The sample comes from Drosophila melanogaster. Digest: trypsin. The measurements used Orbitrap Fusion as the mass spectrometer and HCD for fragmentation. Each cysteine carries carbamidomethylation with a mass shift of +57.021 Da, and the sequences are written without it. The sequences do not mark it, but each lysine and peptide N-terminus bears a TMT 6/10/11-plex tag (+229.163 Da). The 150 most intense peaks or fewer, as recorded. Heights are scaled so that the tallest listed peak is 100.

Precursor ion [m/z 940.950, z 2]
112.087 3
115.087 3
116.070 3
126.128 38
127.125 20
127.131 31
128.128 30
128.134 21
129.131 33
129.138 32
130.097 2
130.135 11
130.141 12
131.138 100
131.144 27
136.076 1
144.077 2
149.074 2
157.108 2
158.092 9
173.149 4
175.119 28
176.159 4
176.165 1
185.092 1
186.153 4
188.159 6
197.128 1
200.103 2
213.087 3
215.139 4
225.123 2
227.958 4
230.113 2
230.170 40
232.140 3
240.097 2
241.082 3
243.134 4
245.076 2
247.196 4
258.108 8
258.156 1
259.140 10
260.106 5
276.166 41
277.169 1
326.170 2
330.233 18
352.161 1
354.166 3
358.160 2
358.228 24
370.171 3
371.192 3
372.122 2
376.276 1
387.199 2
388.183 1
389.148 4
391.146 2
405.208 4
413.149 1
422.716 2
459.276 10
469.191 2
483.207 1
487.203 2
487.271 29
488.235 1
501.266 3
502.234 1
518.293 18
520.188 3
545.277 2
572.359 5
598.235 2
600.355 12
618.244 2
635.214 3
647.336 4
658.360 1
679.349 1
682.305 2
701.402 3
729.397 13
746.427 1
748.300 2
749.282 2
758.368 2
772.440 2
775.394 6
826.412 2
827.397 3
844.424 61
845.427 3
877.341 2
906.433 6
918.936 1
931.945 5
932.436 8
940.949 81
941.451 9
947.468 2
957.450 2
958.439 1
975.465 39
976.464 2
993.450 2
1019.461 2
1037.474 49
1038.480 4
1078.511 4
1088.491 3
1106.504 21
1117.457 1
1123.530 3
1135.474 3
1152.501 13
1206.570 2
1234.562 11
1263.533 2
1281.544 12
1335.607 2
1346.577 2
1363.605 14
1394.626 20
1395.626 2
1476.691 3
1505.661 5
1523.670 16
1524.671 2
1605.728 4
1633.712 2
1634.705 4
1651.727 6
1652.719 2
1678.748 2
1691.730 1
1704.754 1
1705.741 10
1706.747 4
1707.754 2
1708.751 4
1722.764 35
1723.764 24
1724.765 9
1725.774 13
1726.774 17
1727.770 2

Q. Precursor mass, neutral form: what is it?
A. Multiplying (m/z − 1.00728) by 2 gives a neutral mass of 1879.885 Da.

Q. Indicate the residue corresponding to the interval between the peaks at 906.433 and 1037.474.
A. Gap: 131.041 | Match: methionine (M) | Residue mass: 131.040

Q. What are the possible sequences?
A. QELEDMMQELETR
Confidence: near certain, 99%

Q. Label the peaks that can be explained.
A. 175.119 (y1); 276.166 (y2); 405.208 (y3); 518.293 (y4); 647.336 (y5); 775.394 (y6); 906.433 (y7); 1037.474 (y8); 1152.501 (y9); 1281.544 (y10); 1394.626 (y11); 1523.670 (y12); 358.228 (b1); 487.271 (b2); 600.355 (b3); 729.397 (b4); 844.424 (b5); 975.465 (b6); 1106.504 (b7); 1234.562 (b8); 1363.605 (b9); 1476.691 (b10); 1605.728 (b11); 157.108 (y1-H2O); 158.092 (y1-NH3); 258.156 (y2-H2O); 259.140 (y2-NH3); 387.199 (y3-H2O); 388.183 (y3-NH3); 501.266 (y4-NH3); 758.368 (y6-NH3); 1019.461 (y8-H2O); 1135.474 (y9-NH3); 1263.533 (y10-H2O); 1505.661 (y12-H2O); 826.412 (b5-H2O); 827.397 (b5-NH3); 957.450 (b6-H2O); 958.439 (b6-NH3); 1088.491 (b7-H2O); 1346.577 (b9-NH3); 330.233 (a1); 459.276 (a2); 572.359 (a3); 701.402 (a4); 947.468 (a6); 1078.511 (a7); 1206.570 (a8); 1335.607 (a9); 931.945 (prec-H2O 2+); 932.436 (prec-NH3 2+); 940.949 (prec 2+); 215.139 (internal-EL-CO); 225.123 (internal-EL-H2O); 230.113 (internal-QE-CO); 240.097 (internal-QE-H2O); 243.134 (internal-EL); 245.076 (internal-ED); 258.108 (internal-QE); 260.106 (internal-MQ); 358.160 (internal-LED); 371.192 (internal-QEL); 389.148 (internal-MQE); 391.146 (internal-MMQ); 487.203 (internal-ELED); 502.234 (internal-MQEL); 520.188 (internal-MMQE); 112.087 (R-NH3 immonium); 230.170 (tag ion); 126.128 (reporter ion); 127.125 (reporter ion); 127.131 (reporter ion); 128.128 (reporter ion); 128.134 (reporter ion); 129.131 (reporter ion); 129.138 (reporter ion); 130.135 (reporter ion); 130.141 (reporter ion); 131.138 (reporter ion); 131.144 (reporter ion); 277.169 (y2 13C); 845.427 (b5 13C); 941.451 (prec 2+ 13C); 976.464 (b6 13C); 1038.480 (y8 13C); 1395.626 (y11 13C); 1524.671 (y12 13C)

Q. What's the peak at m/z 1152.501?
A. The annotation at m/z 1152.501 is y9, which stands for the last 9 residues (DMMQELETR), charge 1+.

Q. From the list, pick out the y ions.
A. y1, y2, y3, y4, y5, y6, y7, y8, y9, y10, y11 and y12.